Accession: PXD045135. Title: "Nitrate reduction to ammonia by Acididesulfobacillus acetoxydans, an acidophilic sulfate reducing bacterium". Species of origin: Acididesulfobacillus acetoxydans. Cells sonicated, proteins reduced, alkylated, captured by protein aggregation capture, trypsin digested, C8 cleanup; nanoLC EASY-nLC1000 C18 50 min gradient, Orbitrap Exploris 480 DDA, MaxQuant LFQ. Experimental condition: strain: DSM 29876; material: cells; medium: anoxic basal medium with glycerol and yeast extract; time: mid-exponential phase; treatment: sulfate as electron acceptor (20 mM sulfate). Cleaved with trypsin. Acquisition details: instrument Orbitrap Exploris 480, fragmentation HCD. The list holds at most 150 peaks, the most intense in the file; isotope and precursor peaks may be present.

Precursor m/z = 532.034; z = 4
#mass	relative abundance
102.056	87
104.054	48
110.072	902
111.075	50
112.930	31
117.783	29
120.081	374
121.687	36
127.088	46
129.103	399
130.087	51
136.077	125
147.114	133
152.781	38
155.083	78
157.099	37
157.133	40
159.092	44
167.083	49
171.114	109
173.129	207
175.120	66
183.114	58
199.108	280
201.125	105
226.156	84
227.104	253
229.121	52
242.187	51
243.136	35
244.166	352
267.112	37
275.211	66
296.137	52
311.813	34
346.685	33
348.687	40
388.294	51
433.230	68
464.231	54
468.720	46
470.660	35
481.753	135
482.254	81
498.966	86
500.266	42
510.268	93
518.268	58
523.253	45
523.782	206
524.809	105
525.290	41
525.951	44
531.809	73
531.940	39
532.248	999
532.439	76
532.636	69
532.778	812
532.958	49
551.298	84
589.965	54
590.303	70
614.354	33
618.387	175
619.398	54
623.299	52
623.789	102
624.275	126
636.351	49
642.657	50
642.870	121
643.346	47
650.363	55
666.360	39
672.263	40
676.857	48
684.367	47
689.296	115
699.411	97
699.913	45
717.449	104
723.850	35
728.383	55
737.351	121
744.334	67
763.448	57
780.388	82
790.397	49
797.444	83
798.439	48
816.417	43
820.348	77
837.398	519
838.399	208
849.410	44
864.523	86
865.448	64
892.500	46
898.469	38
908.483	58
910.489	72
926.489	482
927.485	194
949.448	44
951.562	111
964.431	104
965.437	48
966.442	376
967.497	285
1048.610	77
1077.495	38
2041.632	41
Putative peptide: LDELEHGPWPSFVTEIKK 0.99
Modified residues: none | Molecular formula: C99H149N23O29 | Bonds covered: 10 of 17 | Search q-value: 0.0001 | Species: Acididesulfobacillus acetoxydans | Precursor neutral mass: 2124.107 Da | Stretches of unproven order: L1-D2, E3-H6, G7-W9, T14-E15
Peak annotations:
ion	m/z
imm E	102.06
imm H	110.07
imm H 13C	111.08
imm F	120.08
y1-H2O	129.10
y1-NH3	130.09
y1	147.11
imm W	159.09
a2	201.13
b2	229.12
y2	275.21
y3	388.29
y9 2+	524.81
y5	618.39
y6	717.45
b6	737.35
y7	864.52
y8	951.56
y9	1048.61
b9	1077.50